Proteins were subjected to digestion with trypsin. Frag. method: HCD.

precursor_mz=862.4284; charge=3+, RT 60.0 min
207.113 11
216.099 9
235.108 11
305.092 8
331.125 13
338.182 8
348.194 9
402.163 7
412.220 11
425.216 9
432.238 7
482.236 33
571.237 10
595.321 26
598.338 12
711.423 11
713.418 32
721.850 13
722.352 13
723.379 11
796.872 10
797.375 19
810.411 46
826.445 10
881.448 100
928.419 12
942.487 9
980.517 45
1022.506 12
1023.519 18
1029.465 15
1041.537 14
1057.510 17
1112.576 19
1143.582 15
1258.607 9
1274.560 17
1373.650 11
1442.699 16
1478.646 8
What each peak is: {"338.182": "y2", "425.216": "y3", "482.236": "y4", "595.321": "y5", "723.379": "y6", "810.411": "y7", "881.448": "y8", "980.517": "y9", "1143.582": "y10", "1258.607": "y11", "235.108": "b2", "348.194": "b3", "598.338": "b5", "711.423": "b6", "826.445": "b7", "1041.537": "b9", "1112.576": "b10", "1442.699": "b13", "721.850": "b13 2+", "1023.519": "b9-H2O", "207.113": "a2", "216.099": "internal SQ", "331.125": "internal DSQ", "402.163": "internal DSQA", "722.352": "b13 2+ isotope"}
Proposed sequence: AYLLHIDSQATNDYVASQIGSYR
Reliability: 0.99
Modifications: none
Molecular formula: C114H173N31O38
Backbone bonds with an ion: 17 of 22
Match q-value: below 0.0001
Observed mass: 2584.263 Da
Order not shown by the fragments: A1-Y2, L4-H5, S8-Q9, T11-N12, Y22-R23